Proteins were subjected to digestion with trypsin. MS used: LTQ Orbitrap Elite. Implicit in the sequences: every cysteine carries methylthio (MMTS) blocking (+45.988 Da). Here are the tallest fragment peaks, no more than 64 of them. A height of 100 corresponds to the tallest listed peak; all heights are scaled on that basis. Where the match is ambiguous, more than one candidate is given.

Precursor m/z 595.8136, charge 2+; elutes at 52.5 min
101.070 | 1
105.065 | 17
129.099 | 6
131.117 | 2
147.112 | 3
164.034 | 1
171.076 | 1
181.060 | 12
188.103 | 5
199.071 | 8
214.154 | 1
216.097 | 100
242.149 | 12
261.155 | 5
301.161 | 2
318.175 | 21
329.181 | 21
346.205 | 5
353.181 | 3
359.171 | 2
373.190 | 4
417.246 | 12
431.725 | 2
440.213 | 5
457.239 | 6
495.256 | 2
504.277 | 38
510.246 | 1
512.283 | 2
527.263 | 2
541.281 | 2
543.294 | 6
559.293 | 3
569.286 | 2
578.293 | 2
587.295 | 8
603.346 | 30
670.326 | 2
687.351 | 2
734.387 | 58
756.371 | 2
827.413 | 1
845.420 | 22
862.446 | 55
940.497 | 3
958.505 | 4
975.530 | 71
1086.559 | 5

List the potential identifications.
  SQLQMVSVGNK, 99%

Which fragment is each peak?
101.070 [imm Q]; 147.112 [y(1)]; 188.103 [a(2)]; 199.071 [b(2)-NH3]; 214.154 [int QL-CO]; 216.097 [b(2)]; 242.149 [int QL]; 261.155 [y(2)]; 318.175 [y(3)]; 329.181 [b(3)]; 373.190 [int LQM]; 417.246 [y(4)]; 431.725 [y(8)++]; 440.213 [b(4)-NH3]; 457.239 [b(4)]; 504.277 [y(5)]; 543.294 [y(10)-H2O++]; 587.295 [precursor-NH3++]; 603.346 [y(6)]; 670.326 [b(6)-NH3]; 687.351 [b(6)]; 734.387 [y(7)]; 756.371 [b(7)-H2O]; 845.420 [y(8)-NH3]; 862.446 [y(8)]; 958.505 [y(9)-NH3]; 975.530 [y(9)]; 1086.559 [y(10)-NH3]